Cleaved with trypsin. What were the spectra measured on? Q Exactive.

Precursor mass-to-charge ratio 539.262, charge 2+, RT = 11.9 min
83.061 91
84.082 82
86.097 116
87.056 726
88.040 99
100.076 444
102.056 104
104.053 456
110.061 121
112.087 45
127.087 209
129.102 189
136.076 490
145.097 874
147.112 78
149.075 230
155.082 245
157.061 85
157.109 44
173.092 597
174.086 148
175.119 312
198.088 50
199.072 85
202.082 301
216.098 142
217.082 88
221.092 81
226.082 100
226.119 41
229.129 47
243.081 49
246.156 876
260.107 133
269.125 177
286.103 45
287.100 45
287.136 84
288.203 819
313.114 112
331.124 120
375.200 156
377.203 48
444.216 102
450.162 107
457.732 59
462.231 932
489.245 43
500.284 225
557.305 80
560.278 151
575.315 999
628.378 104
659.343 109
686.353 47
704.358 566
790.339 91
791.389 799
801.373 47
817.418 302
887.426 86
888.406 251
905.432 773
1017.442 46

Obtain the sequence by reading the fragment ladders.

Precursor: m/z 539.262; charge: 2+; neutral mass: 1076.509 Da.

In the y series, reading runs from the C-terminus and begins at water plus a proton (19.018):
y1 175.119: +156.101 = R
y2 246.156: +71.037 = A
y3 375.200: +129.044 = E
y4 462.231: +87.031 = S
y5 575.315: +113.084 = L/I
y6 704.358: +129.043 = E
y7 791.389: +87.031 = S
y8 905.432: +114.043 = N
The gap from the last y ion to the whole peptide (MH+) is 172.08, which corresponds to a gap that could be A + T

b series read N-terminus first; origin at a proton (1.007):
b2 173.092: +172.085 = a gap that could be A + T
b3 287.136: +114.044 = N

From these steps alone: [172.085 Da]NSELSEAR. Each L may be isoleucine.

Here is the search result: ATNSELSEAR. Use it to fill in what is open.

172.085: AT, 172.085 by calculation
The whole peptide comes to 1076.510 Da, against 1076.509 measured.

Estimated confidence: 99%
Annotated peaks:
86.097: Imm-L/I
87.056: Imm-N
102.056: Imm-E
112.087: Imm-R-NH3
145.097: a_2
155.082: b_2-H2O
157.109: y_1-H2O
173.092: b_2
174.086: NS-CO internal
175.119: y_1
198.088: TN-H2O internal
199.072: SE-H2O internal
202.082: NS internal
216.098: TN internal
217.082: SE internal
229.129: y_2-NH3
246.156: y_2
269.125: b_3-H2O
287.136: b_3
313.114: NSE-H2O internal
331.124: NSE internal
375.200: y_3
444.216: y_4-H2O
462.231: y_4
557.305: y_5-H2O
575.315: y_5
686.353: y_6-H2O
704.358: y_6
791.389: y_7
887.426: y_8-H2O
888.406: y_8-NH3
905.432: y_8